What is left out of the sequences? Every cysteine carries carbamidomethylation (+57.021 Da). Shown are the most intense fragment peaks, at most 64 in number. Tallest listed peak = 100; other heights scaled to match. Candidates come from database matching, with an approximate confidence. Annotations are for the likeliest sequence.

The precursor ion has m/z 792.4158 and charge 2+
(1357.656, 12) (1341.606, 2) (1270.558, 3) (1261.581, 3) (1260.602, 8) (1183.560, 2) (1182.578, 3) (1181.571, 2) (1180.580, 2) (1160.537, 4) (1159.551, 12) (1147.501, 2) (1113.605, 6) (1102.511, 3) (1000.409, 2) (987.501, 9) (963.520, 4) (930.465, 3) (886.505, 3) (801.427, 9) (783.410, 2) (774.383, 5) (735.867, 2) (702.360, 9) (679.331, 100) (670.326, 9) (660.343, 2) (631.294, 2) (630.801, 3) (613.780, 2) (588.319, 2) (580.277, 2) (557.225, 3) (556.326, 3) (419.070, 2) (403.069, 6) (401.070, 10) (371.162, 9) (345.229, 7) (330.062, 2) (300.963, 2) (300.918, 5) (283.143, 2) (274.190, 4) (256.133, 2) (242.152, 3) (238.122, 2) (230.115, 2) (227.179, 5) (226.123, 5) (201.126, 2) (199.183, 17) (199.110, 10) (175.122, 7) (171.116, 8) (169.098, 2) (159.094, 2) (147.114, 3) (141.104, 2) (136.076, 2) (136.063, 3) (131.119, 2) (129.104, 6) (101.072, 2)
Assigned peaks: y1 175.122, y2 274.190, y3 345.229, y5 588.319, y6 702.360, y7 801.427, y8 930.465, y9 987.501, y10 1102.511, y11 1159.551, y11^2 580.277, y12 1260.602, y12^2 630.801, y13 1357.656, y13^2 679.331, y14^2 735.867, b2 227.179, y13-H2O^2 670.326, a2 199.183, parent-H2O^2 783.410, internal-AV 171.116, internal-PT 199.110, internal-PTG-H2O 238.122, internal-PTG 256.133, internal-PTGD 371.162, internal-PTGDGE 557.225, Q immonium 101.072
Proposed sequence: LIPTGDGEVNQDAVR
Estimated probability: 99%
Close rivals: nothing close
Modifications: none; Molecular formula: C66H110N20O25; Theoretical neutral mass: 1582.7951 Da; Intensity explained: 70%; Backbone bonds with an ion: 13 of 14; Neutral mass: 1582.817 Da; Residues the ladder does not order: Q11-D12

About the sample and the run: Sample conditions: material: bacterial cells; medium: meat simulation medium; time: exponential growth phase. The proteins had been digested by trypsin. Fragment spectra were generated by HCD and measured on Q Exactive HF-X.